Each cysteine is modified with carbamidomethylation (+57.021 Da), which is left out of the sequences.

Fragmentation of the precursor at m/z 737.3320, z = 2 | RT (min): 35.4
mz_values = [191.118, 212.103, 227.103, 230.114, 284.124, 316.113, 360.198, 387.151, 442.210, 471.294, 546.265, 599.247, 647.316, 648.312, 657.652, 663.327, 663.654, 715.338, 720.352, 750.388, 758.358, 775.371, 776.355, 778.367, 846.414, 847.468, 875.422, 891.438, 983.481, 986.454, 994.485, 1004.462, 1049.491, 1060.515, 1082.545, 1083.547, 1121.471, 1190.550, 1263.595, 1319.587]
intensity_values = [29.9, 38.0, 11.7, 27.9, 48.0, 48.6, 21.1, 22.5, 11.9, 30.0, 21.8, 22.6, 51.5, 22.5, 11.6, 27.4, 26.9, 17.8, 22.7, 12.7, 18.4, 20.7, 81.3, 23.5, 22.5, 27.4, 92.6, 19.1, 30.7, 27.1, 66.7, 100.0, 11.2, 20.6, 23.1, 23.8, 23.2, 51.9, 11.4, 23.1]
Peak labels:
mz,ion
360.198,y3 +GQR
546.265,y5 +GE
647.316,y6 +T
776.355,y7 +E
875.422,y8 +V
1004.462,y9 +E
1190.550,y10 +W
1319.587,y11 +E
284.124,b3 +GPE
599.247,b5 +WE
986.454,y9-H2O
227.103,int(PE)
Likeliest peptide: GPEWEVETGEGQR
P(correct): 0.99
Precursor mass error: -2.5 ppm
Bonds covered: 8 of 12
Protein: A disintegrin and metalloproteinase with thrombospondin motifs 8 (ADAMTS8, Q9UP79)
Protein positions: 164-176
Taxon: Homo sapiens

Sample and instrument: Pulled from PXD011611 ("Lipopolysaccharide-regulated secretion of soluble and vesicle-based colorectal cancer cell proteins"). The sample comes from Homo sapiens. Enzyme used for proteolysis: trypsin. The instrument in this experiment was Q Exactive; ions were fragmented by HCD.